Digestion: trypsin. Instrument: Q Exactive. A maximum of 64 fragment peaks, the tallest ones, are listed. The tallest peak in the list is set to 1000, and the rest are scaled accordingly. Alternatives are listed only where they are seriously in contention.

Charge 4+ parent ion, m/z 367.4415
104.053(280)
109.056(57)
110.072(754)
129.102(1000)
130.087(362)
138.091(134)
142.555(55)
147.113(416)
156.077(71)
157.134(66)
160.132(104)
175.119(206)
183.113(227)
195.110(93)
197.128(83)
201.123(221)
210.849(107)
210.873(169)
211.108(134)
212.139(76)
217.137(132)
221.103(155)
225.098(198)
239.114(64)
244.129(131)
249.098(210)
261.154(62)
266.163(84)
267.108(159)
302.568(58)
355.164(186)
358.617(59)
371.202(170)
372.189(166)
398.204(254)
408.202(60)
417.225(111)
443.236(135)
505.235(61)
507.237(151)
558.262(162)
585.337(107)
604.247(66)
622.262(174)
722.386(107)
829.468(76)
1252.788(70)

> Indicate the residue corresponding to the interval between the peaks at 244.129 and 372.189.
The peaks are 128.060 apart, matching glutamine (Q) with residue mass 128.059.

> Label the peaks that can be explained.
147.113 (y1 +K) | 371.202 (y3 +SH) | 585.337 (y5 +TI) | 722.386 (y6 +H) | 244.129 (b2 +KD) | 372.189 (b3 +Q) | 129.102 (y1-H2O) | 130.087 (y1-NH3) | 266.163 (y2-H2O) | 355.164 (b3-NH3) | 104.053 (immonium M) | 110.072 (immonium H)

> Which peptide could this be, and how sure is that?
KDQMIEHTISHK
Probability: 99%

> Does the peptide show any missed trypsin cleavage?
Missed after K1; count 1.